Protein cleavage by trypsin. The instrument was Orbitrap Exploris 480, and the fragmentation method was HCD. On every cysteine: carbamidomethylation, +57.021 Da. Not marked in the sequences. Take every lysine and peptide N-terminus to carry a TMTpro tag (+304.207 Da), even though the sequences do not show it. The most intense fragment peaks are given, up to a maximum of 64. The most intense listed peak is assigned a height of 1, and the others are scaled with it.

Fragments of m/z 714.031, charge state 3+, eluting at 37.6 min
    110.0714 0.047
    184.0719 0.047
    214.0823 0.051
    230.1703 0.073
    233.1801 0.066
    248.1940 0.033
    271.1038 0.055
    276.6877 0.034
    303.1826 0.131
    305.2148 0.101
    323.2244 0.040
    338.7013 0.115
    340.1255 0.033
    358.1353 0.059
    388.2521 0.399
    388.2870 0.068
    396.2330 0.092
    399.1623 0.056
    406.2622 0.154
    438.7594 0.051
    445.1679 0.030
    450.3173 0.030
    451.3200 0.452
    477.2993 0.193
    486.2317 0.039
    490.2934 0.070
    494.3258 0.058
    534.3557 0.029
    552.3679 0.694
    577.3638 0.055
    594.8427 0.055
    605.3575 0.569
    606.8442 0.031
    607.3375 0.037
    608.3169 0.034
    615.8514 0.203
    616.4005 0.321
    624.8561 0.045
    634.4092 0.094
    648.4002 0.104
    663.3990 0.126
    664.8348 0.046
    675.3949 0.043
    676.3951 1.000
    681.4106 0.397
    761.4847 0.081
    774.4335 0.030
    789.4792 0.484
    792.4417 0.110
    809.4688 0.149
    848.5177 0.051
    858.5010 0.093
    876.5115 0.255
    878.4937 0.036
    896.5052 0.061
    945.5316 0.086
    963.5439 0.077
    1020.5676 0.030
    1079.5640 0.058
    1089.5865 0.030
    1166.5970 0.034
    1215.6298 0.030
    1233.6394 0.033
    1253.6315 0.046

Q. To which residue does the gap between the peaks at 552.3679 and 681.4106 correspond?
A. The distance between the peaks is 129.0427, which fits the residue mass of glutamate (E), 129.0426.

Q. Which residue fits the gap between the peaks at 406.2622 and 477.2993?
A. Subtraction gives 71.0371, which matches the residue mass of alanine (A) (71.0371).

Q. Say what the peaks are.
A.
- 451.3200: y1
- 552.3679: y2
- 276.6877: y2^2+
- 681.4106: y3
- 809.4688: y4
- 896.5052: y5
- 406.2622: b1
- 477.2993: b2
- 605.3575: b3
- 676.3951: b4
- 789.4792: b5
- 876.5115: b6
- 963.5439: b7
- 1020.5676: b8
- 534.3557: y2-H2O
- 663.3990: y3-H2O
- 792.4417: y4-NH3
- 396.2330: y4-H2O^2+
- 878.4937: y5-H2O
- 1079.5640: y8-H3PO4
- 1166.5970: y9-H3PO4
- 1253.6315: y10-H3PO4
- 858.5010: b6-H2O
- 945.5316: b7-H2O
- 1089.5865: b9-H3PO4
- 1233.6394: b11-H3PO4
- 577.3638: a3
- 648.4002: a4
- 761.4847: a5
- 848.5177: a6
- 305.2148: cleaved tag

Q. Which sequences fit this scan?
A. TAQALSSGS(ph)GSQETK - 0.95

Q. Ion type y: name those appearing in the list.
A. y1, y2, y3, y4 and y5.